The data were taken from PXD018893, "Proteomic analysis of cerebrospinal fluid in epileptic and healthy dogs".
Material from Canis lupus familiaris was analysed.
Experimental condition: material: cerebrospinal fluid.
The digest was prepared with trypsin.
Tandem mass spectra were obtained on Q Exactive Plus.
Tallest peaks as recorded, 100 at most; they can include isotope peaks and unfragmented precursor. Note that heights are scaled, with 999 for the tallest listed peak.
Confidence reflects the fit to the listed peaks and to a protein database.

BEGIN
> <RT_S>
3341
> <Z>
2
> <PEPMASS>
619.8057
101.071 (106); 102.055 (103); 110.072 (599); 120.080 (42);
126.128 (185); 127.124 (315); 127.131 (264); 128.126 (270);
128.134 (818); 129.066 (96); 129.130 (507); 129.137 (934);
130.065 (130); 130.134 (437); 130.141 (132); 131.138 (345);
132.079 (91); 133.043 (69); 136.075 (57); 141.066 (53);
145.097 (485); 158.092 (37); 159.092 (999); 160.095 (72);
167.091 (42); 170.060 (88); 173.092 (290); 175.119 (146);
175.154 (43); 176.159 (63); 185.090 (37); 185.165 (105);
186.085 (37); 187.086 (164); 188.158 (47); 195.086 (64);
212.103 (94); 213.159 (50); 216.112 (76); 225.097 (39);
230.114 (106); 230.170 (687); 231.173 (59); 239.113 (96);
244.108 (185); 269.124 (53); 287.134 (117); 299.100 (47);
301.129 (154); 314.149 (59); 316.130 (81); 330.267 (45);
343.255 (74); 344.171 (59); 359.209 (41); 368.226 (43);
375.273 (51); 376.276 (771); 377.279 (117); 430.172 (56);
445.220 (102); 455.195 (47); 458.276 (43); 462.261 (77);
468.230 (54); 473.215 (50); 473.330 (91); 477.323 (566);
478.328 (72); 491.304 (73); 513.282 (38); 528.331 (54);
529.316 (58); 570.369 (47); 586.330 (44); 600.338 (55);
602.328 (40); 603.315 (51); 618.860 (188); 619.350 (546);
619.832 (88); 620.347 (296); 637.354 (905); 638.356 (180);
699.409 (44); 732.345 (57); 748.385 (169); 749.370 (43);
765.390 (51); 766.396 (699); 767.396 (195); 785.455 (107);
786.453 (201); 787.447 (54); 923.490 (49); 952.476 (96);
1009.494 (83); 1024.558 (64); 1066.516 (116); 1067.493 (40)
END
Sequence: TAGGWEC(cam)TK(tmt)
How sure: 0.99
Runners-up: none
Chemical formula: C50[13C]4H84N13[15N]O17S | Calculated monoisotopic mass: 1237.5964 Da | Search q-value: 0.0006 | Measured neutral mass: 1237.597 Da | Residues whose order the peaks leave open: T1-A2
Matched peaks: 101.071 -> internal-AG-CO; 102.055 -> imm. E; 126.128 -> tag reporter; 127.124 -> tag reporter; 127.131 -> tag reporter; 128.126 -> tag reporter; 128.134 -> tag reporter; 129.066 -> internal-AG; 129.130 -> tag reporter; 129.137 -> tag reporter; 130.134 -> tag reporter; 130.141 -> tag reporter; 131.138 -> tag reporter; 133.043 -> imm. C(cam); 145.097 -> a2; 159.092 -> imm. W; 160.095 -> imm. W isotope; 173.092 -> b2; 186.085 -> internal-AGG; 212.103 -> b3-H2O; 216.112 -> internal-GW-CO; 230.114 -> b3; 230.170 -> cleaved tag; 231.173 -> cleaved tag isotope; 244.108 -> internal-GW; 269.124 -> b4-H2O; 287.134 -> b4; 301.129 -> internal-GGW; 316.130 -> internal-WE; 376.276 -> y1; 377.279 -> y1 isotope; 430.172 -> internal-GGWE; 445.220 -> a5; 468.230 -> y5-NH3++; 473.215 -> b5; 477.323 -> y2; 478.328 -> y2 isotope; 637.354 -> y3; 638.356 -> y3 isotope; 748.385 -> y4-H2O; 749.370 -> y4-NH3; 766.396 -> y4; 767.396 -> y4 isotope; 952.476 -> y5; 1009.494 -> y6; 1066.516 -> y7